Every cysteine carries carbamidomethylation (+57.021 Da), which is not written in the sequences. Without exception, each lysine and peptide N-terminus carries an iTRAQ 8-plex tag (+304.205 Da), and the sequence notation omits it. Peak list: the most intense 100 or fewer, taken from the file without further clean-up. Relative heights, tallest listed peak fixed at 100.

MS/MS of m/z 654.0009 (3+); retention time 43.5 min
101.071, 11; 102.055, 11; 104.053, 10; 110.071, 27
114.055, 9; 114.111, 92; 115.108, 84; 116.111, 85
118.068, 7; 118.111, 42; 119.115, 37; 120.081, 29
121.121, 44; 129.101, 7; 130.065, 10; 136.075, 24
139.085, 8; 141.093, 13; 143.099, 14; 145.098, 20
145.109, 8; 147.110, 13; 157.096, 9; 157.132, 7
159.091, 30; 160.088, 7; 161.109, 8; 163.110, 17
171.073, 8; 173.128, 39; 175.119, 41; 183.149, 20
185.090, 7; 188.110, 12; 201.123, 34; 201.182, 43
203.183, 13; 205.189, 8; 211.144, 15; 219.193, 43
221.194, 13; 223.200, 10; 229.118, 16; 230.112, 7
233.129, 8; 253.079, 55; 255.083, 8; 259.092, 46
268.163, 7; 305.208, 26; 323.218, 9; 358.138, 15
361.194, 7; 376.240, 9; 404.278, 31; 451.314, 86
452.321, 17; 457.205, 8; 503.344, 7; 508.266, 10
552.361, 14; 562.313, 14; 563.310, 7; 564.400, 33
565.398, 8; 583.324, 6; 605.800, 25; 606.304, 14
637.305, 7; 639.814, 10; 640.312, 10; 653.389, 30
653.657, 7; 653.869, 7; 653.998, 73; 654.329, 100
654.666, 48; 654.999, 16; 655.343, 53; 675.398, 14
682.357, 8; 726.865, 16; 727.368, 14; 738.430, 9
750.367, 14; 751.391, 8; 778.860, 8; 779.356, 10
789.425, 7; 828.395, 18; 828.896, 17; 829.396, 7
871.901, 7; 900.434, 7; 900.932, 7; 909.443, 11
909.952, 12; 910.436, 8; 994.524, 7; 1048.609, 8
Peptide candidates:
  VYDREQDIEFWR (confidence 99%)
Modifications: only the fixed ones
Calculated monoisotopic mass: 1958.9793 Da
Share of listed intensity explained: 44%
Measured neutral mass: 1958.981 Da
Fragment ions:
- imm(Q), 101.071
- imm(E), 102.055
- reporter, 114.111
- reporter, 115.108
- reporter, 116.111
- reporter, 118.111
- reporter, 119.115
- reporter, 121.121
- imm(Y), 136.075
- imm(W), 159.091
- y1, 175.119
- y2, 361.194
- b1, 404.278
- y3, 508.266
- b7^2+, 605.800
- b7^2+ 13C, 606.304
- y4, 637.305
- y9^2+, 639.814
- y9^2+ 13C, 640.312
- parent^3+, 653.998
- parent^3+ 13C, 654.329
- parent^3+ 13C2, 654.666
- parent^3+ 13C3, 654.999
- b3, 682.357
- b9^2+, 726.865
- b9^2+ 13C, 727.368
- y11^2+, 778.860
- y11^2+ 13C, 779.356

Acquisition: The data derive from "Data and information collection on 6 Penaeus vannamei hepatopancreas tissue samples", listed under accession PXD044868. The sample originates from Penaeus vannamei. The sample: material: hepatopancreas; treatment: white spot syndrome virus infection; time: 12 h post infection. The digesting enzyme was trypsin. Spectra from Q Exactive HF.